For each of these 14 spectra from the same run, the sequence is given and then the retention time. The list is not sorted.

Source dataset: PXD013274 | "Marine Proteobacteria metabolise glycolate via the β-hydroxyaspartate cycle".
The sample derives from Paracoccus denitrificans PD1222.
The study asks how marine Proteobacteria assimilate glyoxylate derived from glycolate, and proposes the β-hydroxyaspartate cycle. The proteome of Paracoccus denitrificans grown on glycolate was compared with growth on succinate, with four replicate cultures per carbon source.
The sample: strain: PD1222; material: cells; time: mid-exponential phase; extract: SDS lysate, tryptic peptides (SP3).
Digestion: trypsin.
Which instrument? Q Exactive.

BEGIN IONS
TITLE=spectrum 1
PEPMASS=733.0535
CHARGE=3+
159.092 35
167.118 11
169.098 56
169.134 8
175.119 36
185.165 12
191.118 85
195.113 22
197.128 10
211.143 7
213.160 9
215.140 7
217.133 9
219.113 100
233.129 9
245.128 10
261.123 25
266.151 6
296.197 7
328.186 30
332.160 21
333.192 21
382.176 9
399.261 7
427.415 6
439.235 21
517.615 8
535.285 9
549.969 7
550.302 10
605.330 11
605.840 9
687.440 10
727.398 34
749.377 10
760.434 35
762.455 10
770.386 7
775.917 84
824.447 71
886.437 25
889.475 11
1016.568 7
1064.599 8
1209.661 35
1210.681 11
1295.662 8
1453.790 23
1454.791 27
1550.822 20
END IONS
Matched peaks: 333.192 = y2 | 535.285 = y4 | 749.377 = y6 | 886.437 = y7 | 1209.661 = y10 | 605.330 = y10++ | 1453.790 = y12 | 727.398 = y12++ | 1550.822 = y13 | 775.917 = y13++ | 824.447 = y14++ | 219.113 = b2 | 382.176 = b3 | 191.118 = a2 | 167.118 = internal PP-CO | 169.098 = internal PA | 195.113 = internal PP | 211.143 = internal PL | 217.133 = internal PF-CO | 233.129 = internal YP-CO | 245.128 = internal PF | 261.123 = internal YP | 266.151 = internal PAP | 332.160 = internal YPA | 439.235 = internal PPPF | 159.092 = immonium W | 1454.791 = y12 13C
Ranking:
1. AFYPAPPPFPLLHVDTTWK 0.99
RT: 117.4 min

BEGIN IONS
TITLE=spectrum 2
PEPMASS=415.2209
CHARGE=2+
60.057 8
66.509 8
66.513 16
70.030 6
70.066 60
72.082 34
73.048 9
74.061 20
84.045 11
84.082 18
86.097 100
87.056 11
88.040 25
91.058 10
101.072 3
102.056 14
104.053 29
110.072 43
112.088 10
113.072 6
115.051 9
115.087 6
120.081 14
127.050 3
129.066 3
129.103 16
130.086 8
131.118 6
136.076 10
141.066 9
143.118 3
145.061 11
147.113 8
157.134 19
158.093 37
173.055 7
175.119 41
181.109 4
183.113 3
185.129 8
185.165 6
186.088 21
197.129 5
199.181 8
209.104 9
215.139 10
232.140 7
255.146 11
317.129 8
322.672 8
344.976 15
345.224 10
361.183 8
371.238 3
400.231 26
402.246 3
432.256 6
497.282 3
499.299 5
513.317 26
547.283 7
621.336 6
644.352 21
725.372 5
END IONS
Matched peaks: 175.119 = y1 | 400.231 = y4 | 513.317 = y5 | 644.352 = y6 | 186.088 = b2 | 317.129 = b3 | 255.146 = y2-NH3 | 87.056 = a1 | 158.093 = a2 | 101.072 = internal GA-CO | 129.066 = internal GA | 70.066 = immonium P | 86.097 = immonium L/I | 104.053 = immonium M | 112.088 = immonium R-NH3
Ranking:
1. NAMLGAPR 0.99
RT: 23.6 min

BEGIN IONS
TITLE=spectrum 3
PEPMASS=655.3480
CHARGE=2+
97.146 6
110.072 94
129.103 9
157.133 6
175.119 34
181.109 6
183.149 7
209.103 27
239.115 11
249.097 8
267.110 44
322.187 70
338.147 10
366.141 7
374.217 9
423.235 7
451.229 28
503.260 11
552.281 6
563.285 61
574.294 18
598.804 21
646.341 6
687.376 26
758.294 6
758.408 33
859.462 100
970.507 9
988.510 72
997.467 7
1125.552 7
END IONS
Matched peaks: 175.119 = y1 | 374.217 = y3 | 503.260 = y4 | 574.294 = y5 | 687.376 = y6 | 758.408 = y7 | 859.462 = y8 | 988.510 = y9 | 1125.552 = y10 | 563.285 = y10++ | 598.804 = y11++ | 322.187 = b3 | 451.229 = b4 | 552.281 = b5 | 970.507 = y9-H2O | 157.133 = a2 | 423.235 = a4 | 646.341 = precursor-H2O++ | 181.109 = internal AH-CO | 209.103 = internal AH | 239.115 = internal HE-CO | 249.097 = internal HE-H2O | 267.110 = internal HE | 338.147 = internal AHE | 110.072 = immonium H
Ranking:
1. IAHETALAEAQR 0.99
RT: 18.2 min

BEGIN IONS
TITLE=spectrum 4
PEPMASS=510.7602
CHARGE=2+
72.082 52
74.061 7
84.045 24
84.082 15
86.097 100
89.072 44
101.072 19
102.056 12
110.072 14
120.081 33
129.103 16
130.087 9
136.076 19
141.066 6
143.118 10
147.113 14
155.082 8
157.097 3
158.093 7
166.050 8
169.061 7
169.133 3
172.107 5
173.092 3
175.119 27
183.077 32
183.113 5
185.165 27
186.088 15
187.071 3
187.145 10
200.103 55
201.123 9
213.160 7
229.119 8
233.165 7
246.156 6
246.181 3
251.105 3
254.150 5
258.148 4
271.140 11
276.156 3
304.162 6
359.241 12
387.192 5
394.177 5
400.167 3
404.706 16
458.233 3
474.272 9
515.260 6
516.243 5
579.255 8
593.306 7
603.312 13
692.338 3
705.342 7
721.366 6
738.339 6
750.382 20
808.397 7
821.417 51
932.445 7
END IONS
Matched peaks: 175.119 = y1 | 359.241 = y3 | 474.272 = y4 | 603.312 = y5 | 750.382 = y6 | 821.417 = y7 | 200.103 = b2 | 271.140 = b3 | 158.093 = y1-NH3 | 932.445 = y8-NH3 | 183.077 = b2-NH3 | 172.107 = a2 | 187.071 = internal DA | 84.045 = immonium E-H2O | 86.097 = immonium L/I | 101.072 = immonium Q | 102.056 = immonium E | 120.081 = immonium F
Ranking:
1. AQAFEDALR 0.99
RT: 41.2 min

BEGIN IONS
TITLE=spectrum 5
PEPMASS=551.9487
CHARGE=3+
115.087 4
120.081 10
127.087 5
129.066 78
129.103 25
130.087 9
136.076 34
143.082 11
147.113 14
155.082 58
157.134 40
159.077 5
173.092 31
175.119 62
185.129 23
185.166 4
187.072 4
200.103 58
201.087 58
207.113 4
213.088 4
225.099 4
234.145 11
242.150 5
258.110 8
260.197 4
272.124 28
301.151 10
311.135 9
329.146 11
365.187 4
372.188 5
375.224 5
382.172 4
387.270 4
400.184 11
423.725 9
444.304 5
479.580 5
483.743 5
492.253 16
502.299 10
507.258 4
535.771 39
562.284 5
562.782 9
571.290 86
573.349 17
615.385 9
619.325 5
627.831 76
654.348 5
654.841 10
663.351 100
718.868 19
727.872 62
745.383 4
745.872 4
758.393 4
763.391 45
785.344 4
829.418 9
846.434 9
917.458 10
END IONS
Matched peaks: 175.119 = y1 | 444.304 = y3 | 573.349 = y4 | 423.725 = y7++ | 492.253 = y8++ | 535.771 = y9++ | 571.290 = y10++ | 627.831 = y11++ | 663.351 = y12++ | 727.872 = y13++ | 763.391 = y14++ | 129.066 = b2 | 200.103 = b3 | 329.146 = b4 | 400.184 = b5 | 829.418 = y7-NH3 | 562.284 = y10-H2O++ | 562.782 = y10-NH3++ | 619.325 = y11-NH3++ | 654.348 = y12-H2O++ | 654.841 = y12-NH3++ | 718.868 = y13-H2O++ | 311.135 = b4-H2O | 382.172 = b5-H2O | 301.151 = a4 | 372.188 = a5 | 115.087 = internal AA-CO | 143.082 = internal AA | 157.134 = internal AL-CO | 159.077 = internal AS | 173.092 = internal AE-CO | 185.129 = internal AL | 201.087 = internal AE | 225.099 = internal SH | 272.124 = internal AAE
Ranking:
1. GAAEALASHASDELRR 0.99
RT: 39.7 min

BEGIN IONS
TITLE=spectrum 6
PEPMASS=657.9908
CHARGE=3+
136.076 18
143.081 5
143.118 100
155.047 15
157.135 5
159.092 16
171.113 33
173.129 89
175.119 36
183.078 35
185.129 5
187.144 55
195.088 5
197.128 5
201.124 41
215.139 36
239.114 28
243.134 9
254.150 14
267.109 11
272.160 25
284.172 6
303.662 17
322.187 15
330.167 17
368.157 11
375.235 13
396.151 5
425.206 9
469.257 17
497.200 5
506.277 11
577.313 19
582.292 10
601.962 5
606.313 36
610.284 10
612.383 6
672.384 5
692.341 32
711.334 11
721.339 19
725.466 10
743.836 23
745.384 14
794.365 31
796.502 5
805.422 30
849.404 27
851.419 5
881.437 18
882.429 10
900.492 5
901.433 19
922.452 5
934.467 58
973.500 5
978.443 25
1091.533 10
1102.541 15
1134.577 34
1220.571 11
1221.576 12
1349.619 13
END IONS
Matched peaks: 175.119 = y1 | 322.187 = y2 | 469.257 = y3 | 606.313 = y4 | 303.662 = y4++ | 721.339 = y5 | 849.404 = y7 | 425.206 = y7++ | 978.443 = y8 | 1091.533 = y9 | 1220.571 = y10 | 1349.619 = y11 | 743.836 = y12++ | 794.365 = y13++ | 901.433 = y15++ | 171.113 = b2 | 272.160 = b3 | 881.437 = b8 | 254.150 = b3-H2O | 143.118 = a2 | 368.157 = internal THE | 396.151 = internal HEE | 497.200 = internal THEE | 1221.576 = y10 13C
Ranking:
1. GITITHEEIEGADHFFR 0.99
RT: 71.1 min

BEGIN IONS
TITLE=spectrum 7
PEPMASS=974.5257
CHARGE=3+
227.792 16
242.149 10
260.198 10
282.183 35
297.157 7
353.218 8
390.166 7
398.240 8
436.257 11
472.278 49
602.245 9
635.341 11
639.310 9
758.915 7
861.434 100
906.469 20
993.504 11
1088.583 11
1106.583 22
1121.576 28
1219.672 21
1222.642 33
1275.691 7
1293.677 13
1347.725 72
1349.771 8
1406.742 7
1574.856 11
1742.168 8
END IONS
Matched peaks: 260.198 = y2 | 472.278 = y4 | 635.341 = y5 | 861.434 = y7 | 1121.576 = y9 | 1222.642 = y10 | 1293.677 = y11 | 1406.742 = y12 | 1574.856 = y14 | 639.310 = b6 | 906.469 = b9 | 993.504 = b10 | 1106.583 = b11 | 1219.672 = b12 | 1347.725 = b13 | 1088.583 = b11-H2O | 242.149 = internal LQ | 282.183 = internal PAL | 297.157 = internal QPA | 353.218 = internal PALA | 390.166 = internal PEY | 602.245 = internal PEYPD
Ranking:
1. ITTGEHPAVSILQPALATFLPEYPDIK 0.99
RT: 125.8 min

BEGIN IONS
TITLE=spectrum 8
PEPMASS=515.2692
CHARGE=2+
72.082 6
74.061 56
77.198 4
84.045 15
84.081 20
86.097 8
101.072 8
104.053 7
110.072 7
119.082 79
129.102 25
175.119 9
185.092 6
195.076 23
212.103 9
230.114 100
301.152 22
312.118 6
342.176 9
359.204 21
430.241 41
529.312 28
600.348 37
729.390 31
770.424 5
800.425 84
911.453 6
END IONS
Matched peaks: 175.119 = y1 | 359.204 = y3 | 430.241 = y4 | 529.312 = y5 | 600.348 = y6 | 729.390 = y7 | 800.425 = y8 | 230.114 = b2 | 301.152 = b3 | 342.176 = y3-NH3 | 911.453 = y9-NH3 | 212.103 = b2-H2O | 74.061 = a1 | 185.092 = internal PS | 72.082 = immonium V | 84.045 = immonium E-H2O | 101.072 = immonium Q
Ranking:
1. TQAEAVAPSR 0.99
RT: 12.6 min

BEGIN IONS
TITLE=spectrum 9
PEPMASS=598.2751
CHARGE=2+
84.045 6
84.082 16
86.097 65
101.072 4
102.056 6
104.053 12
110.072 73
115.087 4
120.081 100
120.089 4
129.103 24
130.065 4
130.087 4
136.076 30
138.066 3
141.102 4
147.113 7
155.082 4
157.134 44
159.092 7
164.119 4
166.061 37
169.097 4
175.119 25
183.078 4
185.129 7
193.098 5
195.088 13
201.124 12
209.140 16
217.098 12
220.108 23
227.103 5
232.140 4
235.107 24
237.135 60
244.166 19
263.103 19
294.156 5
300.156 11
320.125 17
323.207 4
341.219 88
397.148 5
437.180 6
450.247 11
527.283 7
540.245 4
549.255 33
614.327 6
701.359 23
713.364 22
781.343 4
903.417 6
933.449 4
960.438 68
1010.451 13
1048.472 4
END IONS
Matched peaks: 147.113 = y1 | 244.166 = y2 | 341.219 = y3 | 527.283 = y5 | 713.364 = y6 | 933.449 = y8 | 1048.472 = y9 | 263.103 = b2 | 320.125 = b3 | 129.103 = y1-H2O | 130.087 = y1-NH3 | 323.207 = y3-H2O | 235.107 = a2 | 84.045 = immonium E-H2O | 84.082 = immonium K-NH3 | 102.056 = immonium E | 120.081 = immonium F | 136.076 = immonium Y | 159.092 = immonium W
Ranking:
1. FDGYWGEPPK 0.99
RT: 53.1 min

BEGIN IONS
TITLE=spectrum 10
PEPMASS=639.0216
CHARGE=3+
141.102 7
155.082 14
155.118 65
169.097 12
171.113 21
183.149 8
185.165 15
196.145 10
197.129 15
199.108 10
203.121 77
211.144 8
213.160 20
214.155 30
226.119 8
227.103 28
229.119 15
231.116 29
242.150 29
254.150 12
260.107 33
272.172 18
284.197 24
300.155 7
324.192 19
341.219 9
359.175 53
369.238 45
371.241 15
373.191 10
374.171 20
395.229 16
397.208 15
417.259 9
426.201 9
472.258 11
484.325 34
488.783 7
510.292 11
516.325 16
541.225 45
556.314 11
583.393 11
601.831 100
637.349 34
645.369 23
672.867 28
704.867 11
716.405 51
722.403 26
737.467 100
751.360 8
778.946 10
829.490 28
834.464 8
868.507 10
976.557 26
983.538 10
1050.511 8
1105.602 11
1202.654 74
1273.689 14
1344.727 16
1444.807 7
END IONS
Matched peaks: 417.259 = y3 | 516.325 = y4 | 645.369 = y5 | 716.405 = y6 | 829.490 = y7 | 976.557 = y8 | 488.783 = y8++ | 1105.602 = y9 | 1202.654 = y10 | 601.831 = y10++ | 1273.689 = y11 | 637.349 = y11++ | 1344.727 = y12 | 672.867 = y12++ | 722.403 = y13++ | 778.946 = y14++ | 231.116 = b2 | 359.175 = b3 | 472.258 = b4 | 834.464 = y15-NH3++ | 203.121 = a2 | 141.102 = internal AP-CO | 169.097 = internal AP | 171.113 = internal VA | 185.165 = internal IV-CO | 199.108 = internal PE-CO | 213.160 = internal IV | 214.155 = internal QI-CO | 227.103 = internal PE | 242.150 = internal QI | 260.107 = internal MQ | 284.197 = internal IVA | 341.219 = internal QIV | 373.191 = internal MQI | 374.171 = internal PEF
Ranking:
1. VMQIVAAPEFLAEVNRK 0.99
Looks chimeric with: IDAPLPAGAEDMPGVIVPR, charge 3, m/z 640.01; its peaks: 229.119 = b2 | 272.172 = y2 | 300.155 = b3 | 371.241 = y3 | 397.208 = b4 | 484.325 = y4 | 510.292 = b5 | 583.393 = y5 | 737.467 = y7 | 868.507 = y8 | 983.538 = y9 | 1050.511 = b11
RT: 93.5 min

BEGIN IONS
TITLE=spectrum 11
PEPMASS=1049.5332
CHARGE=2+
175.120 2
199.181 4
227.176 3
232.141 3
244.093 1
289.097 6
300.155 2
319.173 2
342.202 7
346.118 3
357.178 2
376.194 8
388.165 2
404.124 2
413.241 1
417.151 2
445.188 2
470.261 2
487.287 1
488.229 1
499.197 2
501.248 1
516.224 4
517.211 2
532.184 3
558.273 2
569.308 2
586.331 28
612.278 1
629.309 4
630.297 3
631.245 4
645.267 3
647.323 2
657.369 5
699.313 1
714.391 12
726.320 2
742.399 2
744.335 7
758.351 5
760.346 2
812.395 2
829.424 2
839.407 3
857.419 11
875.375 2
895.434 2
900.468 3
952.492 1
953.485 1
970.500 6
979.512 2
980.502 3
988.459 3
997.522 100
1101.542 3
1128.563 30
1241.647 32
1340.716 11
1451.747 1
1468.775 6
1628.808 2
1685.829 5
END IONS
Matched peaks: 175.120 = y1 | 232.141 = y2 | 319.173 = y3 | 376.194 = y4 | 586.331 = y6 | 657.369 = y7 | 714.391 = y8 | 900.468 = y9 | 997.522 = y10 | 1128.563 = y11 | 1241.647 = y12 | 1340.716 = y13 | 1468.775 = y14 | 1628.808 = y15 | 1685.829 = y16 | 227.176 = b2 | 342.202 = b3 | 413.241 = b4 | 470.261 = b5 | 630.297 = b6 | 758.351 = b7 | 857.419 = b8 | 970.500 = b9 | 1101.542 = b10 | 569.308 = y6-NH3 | 979.512 = y10-H2O | 980.502 = y10-NH3 | 1451.747 = y14-NH3 | 612.278 = b6-H2O | 839.407 = b8-H2O | 952.492 = b9-H2O | 953.485 = b9-NH3 | 199.181 = a2 | 829.424 = a8 | 244.093 = internal DAG | 289.097 = internal C[+57.0215]Q | 300.155 = internal LDA | 346.118 = internal GC[+57.0215]Q | 357.178 = internal LDAG | 388.165 = internal C[+57.0215]QV | 404.124 = internal DAGC[+57.0215] | 445.188 = internal GC[+57.0215]QV | 501.248 = internal C[+57.0215]QVL
Ranking:
1. LLDAGC[+57.0215]QVLMPWGAPIGSGR 0.99
RT: 106.6 min

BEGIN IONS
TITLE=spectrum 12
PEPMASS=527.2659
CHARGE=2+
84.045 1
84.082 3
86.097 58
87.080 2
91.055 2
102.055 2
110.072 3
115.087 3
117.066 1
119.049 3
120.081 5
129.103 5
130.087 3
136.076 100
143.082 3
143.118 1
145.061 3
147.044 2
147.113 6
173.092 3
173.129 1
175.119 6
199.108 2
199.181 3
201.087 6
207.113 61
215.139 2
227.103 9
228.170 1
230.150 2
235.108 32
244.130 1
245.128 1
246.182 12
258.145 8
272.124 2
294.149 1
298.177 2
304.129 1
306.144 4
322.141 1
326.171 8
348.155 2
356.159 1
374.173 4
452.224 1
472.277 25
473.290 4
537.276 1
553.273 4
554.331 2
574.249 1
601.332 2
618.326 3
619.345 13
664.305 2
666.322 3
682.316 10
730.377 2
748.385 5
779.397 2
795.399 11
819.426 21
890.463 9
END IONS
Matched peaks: 147.113 = y1 | 246.182 = y2 | 472.277 = y4 | 619.345 = y5 | 748.385 = y6 | 819.426 = y7 | 890.463 = y8 | 235.108 = b2 | 306.144 = b3 | 129.103 = y1-H2O | 130.087 = y1-NH3 | 228.170 = y2-H2O | 601.332 = y5-H2O | 730.377 = y6-H2O | 207.113 = a2 | 115.087 = internal AA-CO | 143.082 = internal AA | 173.092 = internal AE-CO | 199.108 = internal PE-CO | 201.087 = internal AE | 227.103 = internal PE | 245.128 = internal FP | 272.124 = internal AAE | 326.171 = internal PEV | 348.155 = internal AEF | 356.159 = internal EFP-H2O | 374.173 = internal EFP | 84.045 = immonium E-H2O | 84.082 = immonium K-NH3 | 102.055 = immonium E | 120.081 = immonium F | 136.076 = immonium Y
Ranking:
1. YAAEFPEVK 0.99
RT: 47.9 min

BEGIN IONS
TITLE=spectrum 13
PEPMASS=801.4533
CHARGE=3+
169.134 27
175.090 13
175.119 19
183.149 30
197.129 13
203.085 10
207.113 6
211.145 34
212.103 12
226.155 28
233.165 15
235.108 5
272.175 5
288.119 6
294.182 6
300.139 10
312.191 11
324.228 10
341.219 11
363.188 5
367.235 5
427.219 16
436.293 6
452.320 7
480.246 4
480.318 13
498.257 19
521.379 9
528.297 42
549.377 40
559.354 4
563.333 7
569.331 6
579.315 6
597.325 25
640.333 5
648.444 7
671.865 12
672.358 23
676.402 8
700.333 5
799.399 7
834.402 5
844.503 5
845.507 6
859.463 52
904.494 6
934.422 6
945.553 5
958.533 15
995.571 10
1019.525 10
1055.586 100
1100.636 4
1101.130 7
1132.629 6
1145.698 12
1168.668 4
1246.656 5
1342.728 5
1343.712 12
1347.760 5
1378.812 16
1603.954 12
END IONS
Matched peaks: 175.119 = y1 | 859.463 = y8 | 958.533 = y9 | 1055.586 = y10 | 528.297 = y10++ | 1168.668 = y11 | 1378.812 = y13 | 1603.954 = y15 | 995.571 = y19++ | 1100.636 = y21++ | 203.085 = b2 | 300.139 = b3 | 700.333 = b7 | 799.399 = b8 | 1347.760 = b13 | 175.090 = a2 | 288.119 = internal TDA | 294.182 = internal PLT-H2O | 312.191 = internal PLT | 324.228 = internal PLI | 367.235 = internal IPVG | 427.219 = internal PLTD | 436.293 = internal PKPL | 452.320 = internal KPLI | 498.257 = internal PLTDA | 549.377 = internal PKPLI | 597.325 = internal PLTDAV | 1101.130 = y21++ 13C
Ranking:
1. MAPLTDAVPKPLIPVGGQTLLDR 0.99
RT: 103.6 min

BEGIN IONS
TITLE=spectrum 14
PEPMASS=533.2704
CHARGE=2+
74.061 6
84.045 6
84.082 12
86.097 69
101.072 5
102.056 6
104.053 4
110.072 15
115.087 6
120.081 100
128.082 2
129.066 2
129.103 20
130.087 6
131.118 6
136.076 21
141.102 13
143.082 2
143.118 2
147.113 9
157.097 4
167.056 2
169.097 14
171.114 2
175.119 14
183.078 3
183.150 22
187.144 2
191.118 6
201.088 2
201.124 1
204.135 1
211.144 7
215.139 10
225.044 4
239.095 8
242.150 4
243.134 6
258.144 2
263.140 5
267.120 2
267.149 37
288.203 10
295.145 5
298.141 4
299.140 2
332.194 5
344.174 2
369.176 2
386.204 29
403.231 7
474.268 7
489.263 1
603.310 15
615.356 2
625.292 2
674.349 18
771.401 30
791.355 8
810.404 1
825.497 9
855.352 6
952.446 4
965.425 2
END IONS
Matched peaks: 147.113 = y1 | 332.194 = y4 | 403.231 = y5 | 474.268 = y6 | 603.310 = y7 | 674.349 = y8 | 771.401 = y9 | 386.204 = y9++ | 295.145 = b2 | 129.103 = y1-H2O | 130.087 = y1-NH3 | 201.124 = y2-NH3 | 258.144 = y3-NH3 | 267.149 = a2 | 101.072 = internal AG-CO | 115.087 = internal AA-CO | 129.066 = internal AG | 141.102 = internal PA-CO | 143.082 = internal AA | 169.097 = internal PA | 183.078 = internal AE-H2O | 201.088 = internal AE | 298.141 = internal PAE | 369.176 = internal PAEA | 84.045 = immonium E-H2O | 84.082 = immonium K-NH3 | 102.056 = immonium E | 120.081 = immonium F
Ranking:
1. FFPAEAAGGAK 0.99
RT: 38.3 min